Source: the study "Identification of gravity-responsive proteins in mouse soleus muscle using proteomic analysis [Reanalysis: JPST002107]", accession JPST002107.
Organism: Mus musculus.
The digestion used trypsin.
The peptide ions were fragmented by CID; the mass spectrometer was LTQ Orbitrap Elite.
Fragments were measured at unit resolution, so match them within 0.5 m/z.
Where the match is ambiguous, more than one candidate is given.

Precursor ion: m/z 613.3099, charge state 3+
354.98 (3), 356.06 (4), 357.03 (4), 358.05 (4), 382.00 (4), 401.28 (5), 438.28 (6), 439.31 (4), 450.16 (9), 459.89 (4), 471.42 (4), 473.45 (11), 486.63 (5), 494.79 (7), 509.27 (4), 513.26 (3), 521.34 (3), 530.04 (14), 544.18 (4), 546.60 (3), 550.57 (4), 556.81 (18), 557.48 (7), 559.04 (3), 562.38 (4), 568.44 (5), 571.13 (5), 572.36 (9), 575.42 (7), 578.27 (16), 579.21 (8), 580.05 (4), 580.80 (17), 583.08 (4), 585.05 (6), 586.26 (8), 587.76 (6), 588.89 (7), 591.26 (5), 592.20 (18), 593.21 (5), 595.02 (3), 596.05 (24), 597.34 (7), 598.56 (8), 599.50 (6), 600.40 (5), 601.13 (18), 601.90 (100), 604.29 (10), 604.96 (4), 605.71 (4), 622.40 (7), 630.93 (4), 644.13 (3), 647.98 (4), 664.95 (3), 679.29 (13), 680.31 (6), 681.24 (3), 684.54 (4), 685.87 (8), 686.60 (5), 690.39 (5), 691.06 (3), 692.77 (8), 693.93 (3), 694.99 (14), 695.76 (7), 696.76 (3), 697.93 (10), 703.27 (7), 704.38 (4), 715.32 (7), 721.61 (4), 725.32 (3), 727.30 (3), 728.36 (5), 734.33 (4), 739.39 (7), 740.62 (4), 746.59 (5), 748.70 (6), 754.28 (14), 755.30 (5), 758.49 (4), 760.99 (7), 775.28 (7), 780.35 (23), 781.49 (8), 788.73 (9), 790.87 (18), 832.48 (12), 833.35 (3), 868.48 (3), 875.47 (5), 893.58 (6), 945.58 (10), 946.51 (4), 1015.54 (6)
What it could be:
1. K(+57.02)QFLEELLTTQC(+57.02)DR - speculative, 30%
2. (+57.02)-KQFLEELLTTQC(+57.02)DR - speculative, 25%
3. KQFLE(+57.02)ELLTTQC(+57.02)DR - speculative, 5%
4. another sequence or form - tentative, 40%
The site of the modification is ambiguous.
Observed mass: 1836.908 Da
Peak labels under the best match: y3 (450.16), b7^2+ (473.45), b8^2+ (530.04), y4 (578.27), y4 13C (579.21), b9^2+ (580.80), y5 (679.29), y5 13C (680.31), b11^2+ (694.99), y6 (780.35), y6 13C (781.49), b6 (832.48), b6 13C (833.35), b7 (945.58), b7 13C (946.51)